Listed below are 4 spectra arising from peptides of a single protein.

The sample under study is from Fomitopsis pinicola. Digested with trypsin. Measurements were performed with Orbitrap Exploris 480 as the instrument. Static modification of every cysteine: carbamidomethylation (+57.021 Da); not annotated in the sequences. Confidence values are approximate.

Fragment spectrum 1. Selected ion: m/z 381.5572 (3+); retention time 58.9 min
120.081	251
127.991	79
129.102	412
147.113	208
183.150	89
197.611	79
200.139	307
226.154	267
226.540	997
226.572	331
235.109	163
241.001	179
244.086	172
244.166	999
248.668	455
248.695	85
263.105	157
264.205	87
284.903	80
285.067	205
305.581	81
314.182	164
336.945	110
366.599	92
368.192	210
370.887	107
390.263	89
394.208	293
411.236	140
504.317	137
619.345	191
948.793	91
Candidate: AKNPLDFLPK, secure, 99%
Marked peaks:
ion	m/z
y(1)	147.113
y(2)	244.166
y(4)	504.317
y(5)	619.345
b(2)	200.139
b(3)	314.182
b(4)	411.236
y(1)-H2O	129.102
y(2)-H2O	226.154
b(4)-NH3	394.208
b(4)-NH3^2	197.611
immonium F	120.081

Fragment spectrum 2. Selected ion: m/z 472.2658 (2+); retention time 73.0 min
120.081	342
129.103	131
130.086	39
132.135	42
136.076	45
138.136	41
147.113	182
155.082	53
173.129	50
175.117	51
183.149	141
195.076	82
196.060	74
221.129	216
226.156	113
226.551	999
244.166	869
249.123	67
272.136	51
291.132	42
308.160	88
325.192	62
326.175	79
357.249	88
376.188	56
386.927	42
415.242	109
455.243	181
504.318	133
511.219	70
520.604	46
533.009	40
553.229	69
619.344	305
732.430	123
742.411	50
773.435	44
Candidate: NPLDFLPK, secure, 99%
Marked peaks:
ion	m/z
y(1)	147.113
y(2)	244.166
y(3)	357.249
y(4)	504.318
y(5)	619.344
y(6)	732.430
y(7)^2	415.242
b(3)	325.192
y(1)-H2O	129.103
y(1)-NH3	130.086
y(2)-H2O	226.156
b(2)-NH3	195.076
b(3)-NH3	308.160
int LDF	376.188
immonium F	120.081

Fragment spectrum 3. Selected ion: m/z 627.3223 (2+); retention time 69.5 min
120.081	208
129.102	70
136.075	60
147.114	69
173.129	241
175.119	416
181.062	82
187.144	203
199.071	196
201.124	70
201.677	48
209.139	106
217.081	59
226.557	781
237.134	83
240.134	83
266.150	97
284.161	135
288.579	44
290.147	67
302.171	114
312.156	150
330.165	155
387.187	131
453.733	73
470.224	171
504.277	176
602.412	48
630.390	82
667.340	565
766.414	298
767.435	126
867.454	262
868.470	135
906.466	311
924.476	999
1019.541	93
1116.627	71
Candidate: [Acetyl]-SSIGTVYTIDR, secure, 99%
Marked peaks:
ion	m/z
y(1)	175.119
y(2)	290.147
y(4)	504.277
y(5)	667.340
y(6)	766.414
y(7)	867.454
y(8)	924.476
b(2)	217.081
b(3)	330.165
b(4)	387.187
y(8)-H2O	906.466
y(8)-H2O^2	453.733
y(9)-H2O	1019.541
b(2)-H2O	199.071
b(3)-H2O	312.156
b(5)-H2O	470.224
a(3)	302.171
int SI-CO	173.129
int SI	201.124
immonium Y	136.075

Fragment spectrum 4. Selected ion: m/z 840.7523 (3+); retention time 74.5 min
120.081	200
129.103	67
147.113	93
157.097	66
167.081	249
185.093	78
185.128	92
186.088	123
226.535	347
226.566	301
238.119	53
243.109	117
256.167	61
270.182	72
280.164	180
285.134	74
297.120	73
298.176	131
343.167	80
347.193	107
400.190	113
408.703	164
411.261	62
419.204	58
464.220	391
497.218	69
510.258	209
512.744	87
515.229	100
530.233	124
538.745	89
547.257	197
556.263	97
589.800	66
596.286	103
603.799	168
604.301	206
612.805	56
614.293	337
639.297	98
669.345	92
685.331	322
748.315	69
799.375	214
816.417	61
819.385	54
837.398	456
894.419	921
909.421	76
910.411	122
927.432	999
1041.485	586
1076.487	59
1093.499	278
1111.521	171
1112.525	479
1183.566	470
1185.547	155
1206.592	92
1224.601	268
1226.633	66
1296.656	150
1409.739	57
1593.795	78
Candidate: HFETVANQPSLIAAFGPTEYAEK, secure, 99%
Marked peaks:
ion	m/z
y(1)	147.113
y(3)	347.193
y(4)	510.258
y(5)	639.297
y(7)	837.398
y(7)^2	419.204
y(8)	894.419
y(9)	1041.485
y(10)	1112.525
y(11)	1183.566
y(12)	1296.656
y(13)	1409.739
b(2)	285.134
b(4)	515.229
b(5)	614.293
b(6)	685.331
b(6)^2	343.167
b(7)	799.375
b(7)^2	400.190
b(8)	927.432
b(8)^2	464.220
b(9)^2	512.744
b(10)	1111.521
b(10)^2	556.263
b(11)	1224.601
b(11)^2	612.805
b(12)^2	669.345
y(1)-H2O	129.103
y(7)-H2O	819.385
b(4)-H2O	497.218
b(5)-H2O	596.286
b(8)-H2O	909.421
b(8)-NH3	910.411
b(10)-H2O	1093.499
b(10)-H2O^2	547.257
b(11)-H2O	1206.592
b(11)-H2O^2	603.799
int PS-CO	157.097
int PS-H2O	167.081
int PS	185.093
int IA	185.128
int AN	186.088
int NQ	243.109
int IAA	256.167
int PSL-H2O	280.164
int PSL	298.176
int PSLI	411.261
immonium F	120.081
b(11)-H2O^2 13C	604.301

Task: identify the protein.
Elongation factor 1-gamma (FOMPIDRAFT_1025472, S8DUG1, Fomitopsis schrenkii).

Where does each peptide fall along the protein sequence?
SSIGTVYTIDR (2-12), HFETVANQPSLIAAFGPTEYAEK (193-215), AKNPLDFLPK (262-271), NPLDFLPK (264-271).

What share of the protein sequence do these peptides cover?
Sequence coverage: 44/421 residues, 10%.